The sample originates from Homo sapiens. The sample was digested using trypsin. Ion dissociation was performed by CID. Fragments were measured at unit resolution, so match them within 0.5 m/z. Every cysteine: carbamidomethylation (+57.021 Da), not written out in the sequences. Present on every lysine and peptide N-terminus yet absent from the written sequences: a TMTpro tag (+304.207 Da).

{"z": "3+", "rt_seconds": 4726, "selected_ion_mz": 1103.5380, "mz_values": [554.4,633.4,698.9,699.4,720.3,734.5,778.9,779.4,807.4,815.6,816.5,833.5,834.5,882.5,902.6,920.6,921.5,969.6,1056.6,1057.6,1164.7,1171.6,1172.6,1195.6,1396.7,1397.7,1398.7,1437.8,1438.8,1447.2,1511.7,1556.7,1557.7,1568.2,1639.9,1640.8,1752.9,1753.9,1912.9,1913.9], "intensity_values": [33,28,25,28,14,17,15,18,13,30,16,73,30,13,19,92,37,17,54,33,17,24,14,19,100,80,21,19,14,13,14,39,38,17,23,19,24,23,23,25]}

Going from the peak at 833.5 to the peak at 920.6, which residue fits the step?
The residue mass of serine (S) is 87.0, which matches the gap of 87.1.

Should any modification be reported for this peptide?
Modifications to report: none.

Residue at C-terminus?
R = arginine.

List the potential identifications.
NTITVSPFSGESDICPQDSSTNIHELR (high, 99%)

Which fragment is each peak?
554.4: y4
633.4: b3
698.9: y12²⁺
734.5: b4
778.9: y13²⁺
815.6: b5-H2O
833.5: b5
834.5: b5 isotope
882.5: y7
902.6: b6-H2O
920.6: b6
921.5: b6 isotope
969.6: y8
1056.6: y9
1057.6: y9 isotope
1164.7: b8
1171.6: y10
1172.6: y10 isotope
1396.7: y12
1397.7: y12 isotope
1437.8: b11
1438.8: b11 isotope
1447.2: b24²⁺
1511.7: b25²⁺
1556.7: y13
1557.7: y13 isotope
1568.2: b26²⁺
1639.9: b13
1640.8: b13 isotope
1752.9: b14
1753.9: b14 isotope
1912.9: b15
1913.9: b15 isotope

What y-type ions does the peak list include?
y4, y7, y8, y9, y10, y12 and y13.

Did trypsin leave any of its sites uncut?
No site was missed.

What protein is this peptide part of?
Patatin-like phospholipase domain-containing protein 2 (PNPLA2, Q96AD5), residues 180 to 206.

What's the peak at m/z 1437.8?
The peak at m/z 1437.8 is assigned to b11, which represents the first 11 residues (NTITVSPFSGE), charge 1+.